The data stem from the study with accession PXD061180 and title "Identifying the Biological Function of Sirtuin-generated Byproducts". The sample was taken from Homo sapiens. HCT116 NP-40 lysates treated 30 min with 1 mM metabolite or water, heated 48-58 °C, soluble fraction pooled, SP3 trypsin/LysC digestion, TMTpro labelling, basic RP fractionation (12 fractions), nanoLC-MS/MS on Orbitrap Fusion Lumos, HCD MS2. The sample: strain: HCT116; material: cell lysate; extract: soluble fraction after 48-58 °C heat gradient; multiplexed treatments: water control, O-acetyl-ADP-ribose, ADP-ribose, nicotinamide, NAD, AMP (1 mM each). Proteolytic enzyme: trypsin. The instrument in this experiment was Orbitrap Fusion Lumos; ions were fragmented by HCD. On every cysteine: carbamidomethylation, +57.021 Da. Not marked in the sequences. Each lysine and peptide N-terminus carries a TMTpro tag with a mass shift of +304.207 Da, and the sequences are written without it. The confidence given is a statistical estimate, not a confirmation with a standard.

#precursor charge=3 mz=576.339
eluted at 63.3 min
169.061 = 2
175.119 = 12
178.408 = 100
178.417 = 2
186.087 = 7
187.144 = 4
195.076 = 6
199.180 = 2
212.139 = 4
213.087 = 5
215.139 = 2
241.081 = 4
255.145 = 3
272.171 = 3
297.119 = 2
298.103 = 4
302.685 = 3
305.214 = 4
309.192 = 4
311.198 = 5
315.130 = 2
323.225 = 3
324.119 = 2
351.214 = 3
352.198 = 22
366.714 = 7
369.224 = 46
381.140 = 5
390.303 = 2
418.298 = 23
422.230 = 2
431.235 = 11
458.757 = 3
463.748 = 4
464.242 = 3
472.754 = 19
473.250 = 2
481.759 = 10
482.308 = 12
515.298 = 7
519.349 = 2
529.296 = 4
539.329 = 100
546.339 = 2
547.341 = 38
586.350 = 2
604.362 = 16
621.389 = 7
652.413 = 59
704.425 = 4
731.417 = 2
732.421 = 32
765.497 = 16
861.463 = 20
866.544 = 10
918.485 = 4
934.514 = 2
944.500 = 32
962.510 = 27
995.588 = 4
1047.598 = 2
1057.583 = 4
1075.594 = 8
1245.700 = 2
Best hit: LEGQETLLGLPPR (99%)
Modified residues: only the fixed ones
Elemental formula: C71[13C]7H132N18[15N]2O23
Calculated mass: 1725.9950 Da
Bond coverage: 12 of 12
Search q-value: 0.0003
Peak identities:
539.329  y5
652.413  y6
369.224  y3
547.341  b2
732.421  b4
944.500  b6-H2O
962.510  b6
418.298  b1
352.198  y3-NH3
861.463  b5
604.362  b3
765.497  y7
482.308  y4
175.119  y1
866.544  y8
1075.594  b7
186.087  GQ internal
995.588  y9
187.144  TL-CO internal
305.214  tag ion
1057.583  b7-H2O
704.425  a4
255.145  y2-NH3
351.214  y3-H2O
272.171  y2
586.350  b3-H2O
1245.700  b9
297.119  EGQ-H2O internal
215.139  TL internal
390.303  a1
315.130  EGQ internal
1047.598  a7
934.514  a6
519.349  a2